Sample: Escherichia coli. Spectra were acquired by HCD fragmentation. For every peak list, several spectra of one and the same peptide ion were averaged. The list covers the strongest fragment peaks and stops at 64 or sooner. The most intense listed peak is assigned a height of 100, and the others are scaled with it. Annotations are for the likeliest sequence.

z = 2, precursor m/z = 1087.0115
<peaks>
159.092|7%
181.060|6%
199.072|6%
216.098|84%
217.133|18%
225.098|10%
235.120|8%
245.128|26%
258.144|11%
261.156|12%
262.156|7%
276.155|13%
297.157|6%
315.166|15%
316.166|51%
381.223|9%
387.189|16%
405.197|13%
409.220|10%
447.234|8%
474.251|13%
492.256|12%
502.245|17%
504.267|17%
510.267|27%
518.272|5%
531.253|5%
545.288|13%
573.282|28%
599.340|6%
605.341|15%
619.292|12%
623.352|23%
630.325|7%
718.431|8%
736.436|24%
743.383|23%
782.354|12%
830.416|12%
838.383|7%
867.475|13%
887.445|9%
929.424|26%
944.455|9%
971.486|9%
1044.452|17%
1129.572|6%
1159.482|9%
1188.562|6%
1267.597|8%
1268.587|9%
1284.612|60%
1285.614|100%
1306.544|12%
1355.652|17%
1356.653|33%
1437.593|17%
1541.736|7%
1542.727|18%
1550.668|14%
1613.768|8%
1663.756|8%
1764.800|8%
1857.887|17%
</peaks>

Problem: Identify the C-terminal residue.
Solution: The residue is lysine (K).

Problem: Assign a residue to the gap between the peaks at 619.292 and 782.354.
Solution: Between the peaks lies a gap of 163.062, matching tyrosine (Y), for which the residue mass is 163.063.

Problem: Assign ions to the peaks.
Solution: 276.155 is y2, 405.197 is y3, 504.267 is y4, 619.292 is y5, 782.354 is y6, 929.424 is y7, 1044.452 is y8, 1159.482 is y9, 1306.544 is y10, 1437.593 is y11, 1550.668 is y12, 1663.756 is y13, 1764.800 is y14, 409.220 is b4, 510.267 is b5, 623.352 is b6, 736.436 is b7, 867.475 is b8, 1129.572 is b10, 258.144 is y2-H2O, 387.189 is y3-H2O, 492.256 is b5-H2O, 605.341 is b6-H2O, 718.431 is b7-H2O, 381.223 is a4

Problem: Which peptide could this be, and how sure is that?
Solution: ALSHTLLMFDN(+0.98)FYDVEEK - 99%

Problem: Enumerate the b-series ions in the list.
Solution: b4, b5, b6, b7, b8 and b10.

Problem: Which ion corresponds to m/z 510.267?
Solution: m/z 510.267 is b5: the first 5 residues (ALSHT), charge 1+.

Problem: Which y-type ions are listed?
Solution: y2, y3, y4, y5, y6, y7, y8, y9, y10, y11, y12, y13 and y14.

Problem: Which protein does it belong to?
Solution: Aconitate hydratase B (acnB, P36683), residues 118 to 135.